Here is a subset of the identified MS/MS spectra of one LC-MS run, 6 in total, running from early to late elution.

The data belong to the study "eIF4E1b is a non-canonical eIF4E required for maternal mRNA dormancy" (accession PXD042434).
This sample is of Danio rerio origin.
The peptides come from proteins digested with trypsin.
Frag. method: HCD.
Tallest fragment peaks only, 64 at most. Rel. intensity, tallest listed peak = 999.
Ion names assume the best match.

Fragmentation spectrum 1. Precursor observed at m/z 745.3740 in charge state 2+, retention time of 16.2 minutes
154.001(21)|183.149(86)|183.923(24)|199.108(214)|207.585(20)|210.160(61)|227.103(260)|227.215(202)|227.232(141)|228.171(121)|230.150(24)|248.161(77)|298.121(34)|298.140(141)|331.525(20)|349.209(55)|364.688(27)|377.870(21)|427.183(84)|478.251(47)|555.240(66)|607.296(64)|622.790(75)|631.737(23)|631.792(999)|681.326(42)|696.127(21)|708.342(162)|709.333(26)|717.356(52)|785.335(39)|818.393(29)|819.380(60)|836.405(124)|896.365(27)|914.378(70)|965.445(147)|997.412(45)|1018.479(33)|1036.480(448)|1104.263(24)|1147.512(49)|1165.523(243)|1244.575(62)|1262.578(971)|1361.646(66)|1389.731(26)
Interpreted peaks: 248.161 y2 | 349.209 y3 | 478.251 y4 | 607.296 y5 | 708.342 y6 | 836.405 y7 | 965.445 y8 | 1036.480 y9 | 1165.523 y10 | 1262.578 y11 | 631.792 y11++ | 1361.646 y12 | 681.326 y12++ | 228.171 b2 | 230.150 y2-H2O | 818.393 y7-H2O | 819.380 y7-NH3 | 1018.479 y9-H2O | 1147.512 y10-H2O | 1244.575 y11-H2O | 622.790 y11-H2O++ | 210.160 b2-H2O | 199.108 int PE-CO | 227.103 int PE | 298.140 int PEA | 427.183 int PEAE | 555.240 int PEAEQ
Putative peptide: KVPEAEQTEETTK (99%)

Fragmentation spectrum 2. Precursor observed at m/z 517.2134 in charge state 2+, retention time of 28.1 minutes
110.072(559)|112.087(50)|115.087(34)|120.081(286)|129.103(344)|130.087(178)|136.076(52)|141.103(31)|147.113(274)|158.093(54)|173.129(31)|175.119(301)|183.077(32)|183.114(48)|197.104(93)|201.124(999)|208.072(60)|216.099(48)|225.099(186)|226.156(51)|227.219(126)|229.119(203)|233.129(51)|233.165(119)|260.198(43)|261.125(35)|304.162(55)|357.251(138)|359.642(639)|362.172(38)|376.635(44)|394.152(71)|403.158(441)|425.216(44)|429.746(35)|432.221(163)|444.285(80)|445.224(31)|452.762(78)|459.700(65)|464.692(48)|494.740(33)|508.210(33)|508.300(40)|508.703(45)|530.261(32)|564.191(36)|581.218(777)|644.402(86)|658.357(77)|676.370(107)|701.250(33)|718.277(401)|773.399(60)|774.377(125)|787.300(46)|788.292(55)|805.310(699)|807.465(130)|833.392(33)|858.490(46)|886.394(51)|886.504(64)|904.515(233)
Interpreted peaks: 175.119 y1 | 304.162 y2 | 432.221 y3 | 581.218 y4 | 718.277 y5 | 359.642 y5++ | 805.310 y6 | 403.158 y6++ | 459.700 y7++ | 229.119 b2 | 158.093 y1-NH3 | 564.191 y4-NH3 | 701.250 y5-NH3 | 787.300 y6-H2O | 394.152 y6-H2O++ | 201.124 a2 | 508.210 prec-H2O++ | 508.703 prec-NH3++ | 197.104 int SH-CO | 225.099 int SH | 110.072 Imm-H | 112.087 Imm-R-NH3
Putative peptide: DLSHC[+45.9877]QER (90%)
Likely interfering peptide: KPYTVSPLK (2+, m/z 516.81): 147.113 y1 | 226.156 b2 | 260.198 y2 | 357.251 y3 | 444.285 y4 | 644.402 y6 | 676.370 b6 | 807.465 y7 | 886.504 b8 | 904.515 y8

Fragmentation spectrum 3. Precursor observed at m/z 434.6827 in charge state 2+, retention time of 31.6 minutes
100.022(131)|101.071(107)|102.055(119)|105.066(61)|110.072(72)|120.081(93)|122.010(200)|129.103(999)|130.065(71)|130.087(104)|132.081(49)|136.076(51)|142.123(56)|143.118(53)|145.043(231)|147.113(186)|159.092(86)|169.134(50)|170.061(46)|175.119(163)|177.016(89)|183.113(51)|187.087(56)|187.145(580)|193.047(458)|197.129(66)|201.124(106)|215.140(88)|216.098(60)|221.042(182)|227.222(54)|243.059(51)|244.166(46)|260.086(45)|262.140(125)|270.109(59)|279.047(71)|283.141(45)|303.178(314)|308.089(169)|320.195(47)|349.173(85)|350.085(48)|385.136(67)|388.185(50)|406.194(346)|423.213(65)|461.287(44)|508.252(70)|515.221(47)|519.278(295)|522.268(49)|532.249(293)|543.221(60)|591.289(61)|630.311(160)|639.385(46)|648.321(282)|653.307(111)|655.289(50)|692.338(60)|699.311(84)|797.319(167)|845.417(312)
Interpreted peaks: 147.113 y1 | 262.140 y2 | 349.173 y3 | 406.194 y4 | 519.278 y5 | 648.321 y6 | 797.319 y7 | 221.042 b2 | 350.085 b3 | 129.103 y1-H2O | 130.087 y1-NH3 | 388.185 y4-H2O | 630.311 y6-H2O | 193.047 a2 | 260.086 int GSD | 102.055 Imm-E
Putative peptide: AC[+45.9877]ELGSDK (90%)

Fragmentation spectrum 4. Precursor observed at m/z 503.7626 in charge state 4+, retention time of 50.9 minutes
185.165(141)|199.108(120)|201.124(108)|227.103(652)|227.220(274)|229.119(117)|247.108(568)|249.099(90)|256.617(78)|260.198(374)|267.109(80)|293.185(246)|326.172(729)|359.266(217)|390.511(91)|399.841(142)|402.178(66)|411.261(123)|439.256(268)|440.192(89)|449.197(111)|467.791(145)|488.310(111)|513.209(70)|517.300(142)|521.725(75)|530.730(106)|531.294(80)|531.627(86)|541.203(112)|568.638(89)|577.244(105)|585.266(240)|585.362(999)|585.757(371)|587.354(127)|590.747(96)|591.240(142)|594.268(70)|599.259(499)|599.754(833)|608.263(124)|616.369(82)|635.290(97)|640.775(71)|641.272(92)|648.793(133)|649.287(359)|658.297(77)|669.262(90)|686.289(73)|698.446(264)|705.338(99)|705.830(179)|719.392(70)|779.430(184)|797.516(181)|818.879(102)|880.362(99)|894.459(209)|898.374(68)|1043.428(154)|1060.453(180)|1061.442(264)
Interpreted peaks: 260.198 y2 | 359.266 y3 | 488.310 y4 | 585.362 y5 | 293.185 y5++ | 698.446 y6 | 797.516 y7 | 467.791 y8++ | 531.294 y13+++ | 686.289 b5 | 608.263 b9++ | 719.392 y12-NH3++ | 541.203 b4-NH3 | 669.262 b5-NH3 | 898.374 b7-NH3 | 449.197 b7-H2O++ | 1060.453 b8-H2O | 1061.442 b8-NH3 | 530.730 b8-H2O++ | 599.259 b9-H2O++ | 599.754 b9-NH3++ | 648.793 b10-H2O++ | 649.287 b10-NH3++ | 705.338 b11-H2O++ | 705.830 b11-NH3++ | 818.879 b13-NH3++ | 658.297 a5 | 199.108 int PE-CO | 201.124 int EV-CO | 227.103 int PE | 229.119 int EV | 249.099 int EH-H2O | 267.109 int EH | 326.172 int PEV | 402.178 int TYH | 439.256 int VIPE | 531.627 y13+++ M+1
Putative peptide: QYEHQQTYHVIPEVIK (99%)

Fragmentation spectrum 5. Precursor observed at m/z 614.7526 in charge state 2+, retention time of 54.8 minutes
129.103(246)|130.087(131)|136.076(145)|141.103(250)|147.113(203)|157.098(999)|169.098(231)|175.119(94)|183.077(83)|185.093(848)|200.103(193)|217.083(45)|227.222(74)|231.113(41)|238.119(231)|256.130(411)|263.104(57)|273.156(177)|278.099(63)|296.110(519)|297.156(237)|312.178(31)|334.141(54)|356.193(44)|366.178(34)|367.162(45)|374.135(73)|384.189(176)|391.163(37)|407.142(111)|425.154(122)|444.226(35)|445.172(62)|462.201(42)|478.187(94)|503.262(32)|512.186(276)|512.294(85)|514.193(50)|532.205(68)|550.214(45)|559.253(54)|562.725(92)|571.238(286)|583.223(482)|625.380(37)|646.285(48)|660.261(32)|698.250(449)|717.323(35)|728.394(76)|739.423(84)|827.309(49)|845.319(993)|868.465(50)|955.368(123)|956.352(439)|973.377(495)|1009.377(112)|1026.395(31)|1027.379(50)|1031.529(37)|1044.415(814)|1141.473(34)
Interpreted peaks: 147.113 y1 | 296.110 y2 | 425.154 y3 | 512.186 y4 | 583.223 y5 | 698.250 y6 | 845.319 y7 | 973.377 y8 | 1044.415 y9 | 1141.473 y10 | 571.238 y10++ | 185.093 b2 | 256.130 b3 | 384.189 b4 | 646.285 b6 | 717.323 b7 | 129.103 y1-H2O | 130.087 y1-NH3 | 278.099 y2-H2O | 407.142 y3-H2O | 827.309 y7-H2O | 955.368 y8-H2O | 956.352 y8-NH3 | 478.187 y8-H2O++ | 1026.395 y9-H2O | 1027.379 y9-NH3 | 514.193 y9-NH3++ | 562.725 y10-NH3++ | 238.119 b3-H2O | 366.178 b4-H2O | 367.162 b4-NH3 | 157.098 a2 | 356.193 a4 | 141.103 int PA-CO | 169.098 int PA | 200.103 int AQ | 217.083 int SE | 263.104 int FD | 297.156 int PAQ | 334.141 int FDA | 391.163 int QFD | 444.226 int PAQF | 462.201 int AQFD | 559.253 int PAQFD
Putative peptide: SPAQFDASEC[+45.9877]K (90%)
Likely interfering peptide: NPLANDGQYENITVHR (3+, m/z 614.30): 175.119 y1 | 312.178 y2 | 512.294 y4 | 625.380 y5 | 739.423 y6 | 868.465 y7 | 1031.529 y8

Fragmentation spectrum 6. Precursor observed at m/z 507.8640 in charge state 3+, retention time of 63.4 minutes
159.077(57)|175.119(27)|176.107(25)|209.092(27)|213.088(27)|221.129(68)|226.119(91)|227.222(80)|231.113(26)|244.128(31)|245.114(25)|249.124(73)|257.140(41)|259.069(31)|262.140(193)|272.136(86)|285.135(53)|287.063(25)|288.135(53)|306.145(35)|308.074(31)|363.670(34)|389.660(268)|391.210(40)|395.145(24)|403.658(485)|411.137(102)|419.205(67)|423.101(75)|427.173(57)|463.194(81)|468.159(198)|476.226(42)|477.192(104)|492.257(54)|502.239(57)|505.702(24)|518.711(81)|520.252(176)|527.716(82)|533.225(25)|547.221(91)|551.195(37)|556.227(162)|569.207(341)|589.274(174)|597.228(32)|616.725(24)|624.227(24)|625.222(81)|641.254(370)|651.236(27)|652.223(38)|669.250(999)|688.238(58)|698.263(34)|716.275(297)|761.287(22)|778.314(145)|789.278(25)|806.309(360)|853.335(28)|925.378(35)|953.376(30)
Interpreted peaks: 262.140 y2 | 411.137 y3 | 468.159 y4 | 569.207 y5 | 716.275 y6 | 853.335 y7 | 427.173 y7++ | 272.136 b2 | 419.205 b3 | 520.252 b4 | 669.250 b5 | 806.309 b6 | 403.658 b6++ | 953.376 b7 | 477.192 b7++ | 527.716 b8++ | 556.227 b9++ | 688.238 b11++ | 244.128 y2-H2O | 245.114 y2-NH3 | 551.195 y5-H2O | 698.263 y6-H2O | 616.725 y10-H2O++ | 502.239 b4-H2O | 651.236 b5-H2O | 652.223 b5-NH3 | 789.278 b6-NH3 | 395.145 b6-NH3++ | 518.711 b8-H2O++ | 547.221 b9-H2O++ | 391.210 a3 | 492.257 a4 | 641.254 a5 | 778.314 a6 | 925.378 a7 | 761.287 prec++ | 159.077 int TG | 221.129 int FT-CO | 231.113 int FT-H2O | 249.124 int FT | 257.140 int HF-CO | 259.069 int C[+45.9877]H-CO | 285.135 int HF | 287.063 int C[+45.9877]H | 288.135 int FTG-H2O | 306.145 int FTG | 308.074 int TGC[+45.9877] | 423.101 int TGC[+45.9877]D
Putative peptide: RDFTC[+45.9877]HFTGC[+45.9877]DK (90%)